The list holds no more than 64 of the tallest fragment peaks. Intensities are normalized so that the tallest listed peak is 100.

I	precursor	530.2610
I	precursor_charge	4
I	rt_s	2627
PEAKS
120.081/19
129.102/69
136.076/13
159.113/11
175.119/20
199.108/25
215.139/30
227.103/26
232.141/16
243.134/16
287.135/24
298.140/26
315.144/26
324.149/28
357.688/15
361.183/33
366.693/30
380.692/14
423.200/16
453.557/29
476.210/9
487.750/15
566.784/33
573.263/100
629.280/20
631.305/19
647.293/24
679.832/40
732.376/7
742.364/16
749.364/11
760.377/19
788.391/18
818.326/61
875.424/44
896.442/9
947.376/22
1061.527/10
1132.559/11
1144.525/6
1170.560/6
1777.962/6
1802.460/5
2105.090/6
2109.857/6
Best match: GEHVHSLPEASVSSKPDEGR (0.99)
Mods: none
Calculated mass: 2117.0138 Da
Precursor error: +0.5 ppm
Explained intensity: 66%
Bond coverage: 14 of 19
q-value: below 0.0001
Protein's organism: Homo sapiens
Measured neutral mass: 2117.015 Da
Residues the ladder does not order: G1-V4, H5-S6, S14-K15
Peak annotations:
y1: 175.119
y2: 232.141
y3: 361.183
y4: 476.210
y5: 573.263
y5(2+): 287.135
y7: 788.391
y8: 875.424
y9(2+): 487.750
y10: 1061.527
y11: 1132.559
y11(2+): 566.784
y12(2+): 631.305
y13(2+): 679.832
y13(3+): 453.557
b4: 423.200
b6: 647.293
b6(2+): 324.149
b7: 760.377
b7(2+): 380.692
b6-H2O: 629.280
b6-H2O(2+): 315.144
b7-H2O: 742.364
a7: 732.376
internal-PE-CO: 199.108
internal-PE: 227.103
internal-PEA: 298.140

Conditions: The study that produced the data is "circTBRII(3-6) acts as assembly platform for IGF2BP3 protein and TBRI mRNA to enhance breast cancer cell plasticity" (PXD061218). Species of origin: Homo sapiens. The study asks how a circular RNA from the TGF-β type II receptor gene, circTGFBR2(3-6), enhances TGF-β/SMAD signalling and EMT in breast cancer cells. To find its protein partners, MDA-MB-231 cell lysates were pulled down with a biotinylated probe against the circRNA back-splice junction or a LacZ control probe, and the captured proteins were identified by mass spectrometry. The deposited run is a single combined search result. The enzyme used for digestion was trypsin. MS2 spectra: HCD, acquired on Orbitrap Exploris 480.